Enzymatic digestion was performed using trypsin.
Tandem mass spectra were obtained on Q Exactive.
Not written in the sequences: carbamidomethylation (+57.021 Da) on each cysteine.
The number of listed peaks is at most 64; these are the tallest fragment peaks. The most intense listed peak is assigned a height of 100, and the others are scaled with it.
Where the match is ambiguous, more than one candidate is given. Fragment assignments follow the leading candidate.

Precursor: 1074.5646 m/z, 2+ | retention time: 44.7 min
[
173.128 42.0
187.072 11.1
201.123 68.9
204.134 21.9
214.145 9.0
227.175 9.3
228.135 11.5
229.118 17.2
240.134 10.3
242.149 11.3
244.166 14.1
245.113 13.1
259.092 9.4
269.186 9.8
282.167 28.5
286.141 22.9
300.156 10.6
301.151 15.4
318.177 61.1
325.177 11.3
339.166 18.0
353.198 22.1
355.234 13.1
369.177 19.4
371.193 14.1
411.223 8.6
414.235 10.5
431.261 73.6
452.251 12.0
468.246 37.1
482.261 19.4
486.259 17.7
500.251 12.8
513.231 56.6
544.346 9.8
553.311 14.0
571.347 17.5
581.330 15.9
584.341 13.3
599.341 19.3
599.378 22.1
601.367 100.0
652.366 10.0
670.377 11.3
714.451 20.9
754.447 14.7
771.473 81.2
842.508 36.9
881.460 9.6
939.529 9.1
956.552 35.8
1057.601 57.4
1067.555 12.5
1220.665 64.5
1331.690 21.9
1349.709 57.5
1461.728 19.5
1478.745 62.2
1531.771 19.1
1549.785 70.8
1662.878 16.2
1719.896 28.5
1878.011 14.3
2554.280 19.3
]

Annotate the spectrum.
204.134 y2, 318.177 y3, 431.261 y4, 544.346 y5, 601.367 y6, 714.451 y7, 771.473 y8, 842.508 y9, 956.552 y10, 1057.601 y11, 1220.665 y12, 1349.709 y13, 1478.745 y14, 1549.785 y15, 1662.878 y16, 1719.896 y17, 201.123 b2, 486.259 b5, 599.341 b6, 670.377 b7, 301.151 y3-NH3, 414.235 y4-NH3, 584.341 y6-NH3, 754.447 y8-NH3, 939.529 y10-NH3, 1331.690 y13-H2O, 1461.728 y14-NH3, 1531.771 y15-H2O, 411.223 b4-H2O, 468.246 b5-H2O, 581.330 b6-H2O, 652.366 b7-H2O, 173.128 a2, 571.347 a6, 187.072 int(EG), 227.175 int(IL), 228.135 int(LN), 229.118 int(VE), 242.149 int(GLA), 259.092 int(EE), 286.141 int(VEG), 300.156 int(EGL), 371.193 int(EGLA)

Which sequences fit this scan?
{"SLVEGLAEEYTNAGIGILNGK": "firm"}

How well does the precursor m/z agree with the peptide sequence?
The calculated value is m/z 1074.5628, and the resulting error is +1.7 ppm.

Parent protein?
Spatacsin C-terminal domain-containing protein (LOC112288036, A0A2K1JYX4, Physcomitrium patens), residues 1980 to 2000 (not unique: other genes encoding it, 1).

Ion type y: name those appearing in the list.
y2, y3, y4, y5, y6, y7, y8, y9, y10, y11, y12, y13, y14, y15, y16 and y17.